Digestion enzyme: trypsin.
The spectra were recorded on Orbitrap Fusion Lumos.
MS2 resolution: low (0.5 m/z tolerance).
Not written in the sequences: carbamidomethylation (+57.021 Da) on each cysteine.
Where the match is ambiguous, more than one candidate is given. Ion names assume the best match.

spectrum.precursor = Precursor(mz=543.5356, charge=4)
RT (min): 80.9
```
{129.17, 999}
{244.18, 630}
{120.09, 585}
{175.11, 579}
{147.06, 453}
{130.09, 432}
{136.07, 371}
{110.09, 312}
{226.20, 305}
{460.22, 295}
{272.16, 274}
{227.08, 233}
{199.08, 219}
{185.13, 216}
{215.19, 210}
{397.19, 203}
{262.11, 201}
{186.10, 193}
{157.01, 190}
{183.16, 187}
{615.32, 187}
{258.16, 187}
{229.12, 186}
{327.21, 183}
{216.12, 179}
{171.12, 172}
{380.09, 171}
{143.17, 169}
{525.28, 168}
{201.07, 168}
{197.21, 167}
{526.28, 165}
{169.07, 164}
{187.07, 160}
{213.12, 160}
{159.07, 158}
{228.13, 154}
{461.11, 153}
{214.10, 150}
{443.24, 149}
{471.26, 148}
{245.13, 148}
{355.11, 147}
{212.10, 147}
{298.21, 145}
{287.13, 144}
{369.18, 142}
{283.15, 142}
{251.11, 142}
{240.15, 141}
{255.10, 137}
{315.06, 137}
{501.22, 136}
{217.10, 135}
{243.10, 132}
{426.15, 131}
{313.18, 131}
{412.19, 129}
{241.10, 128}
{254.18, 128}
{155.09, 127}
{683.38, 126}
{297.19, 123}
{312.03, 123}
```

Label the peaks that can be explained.
159.07 is imm W, 175.11 is y1, 240.15 is b2-H2O, 244.18 is b4++, 258.16 is b2, 272.16 is y2, 501.22 is y4, 615.32 is b5

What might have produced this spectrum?
TRTQQIEELQKEWTQPR (0.95)

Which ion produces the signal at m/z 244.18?
That peak, m/z 244.18, is b4++: the first 4 residues (TRTQ), charge 2+.

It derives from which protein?
Isocitrate lyase (aceA, P0A9G6), residues 3 to 19.

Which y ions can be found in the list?
y1, y2 and y4.

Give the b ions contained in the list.
b2, b4 and b5.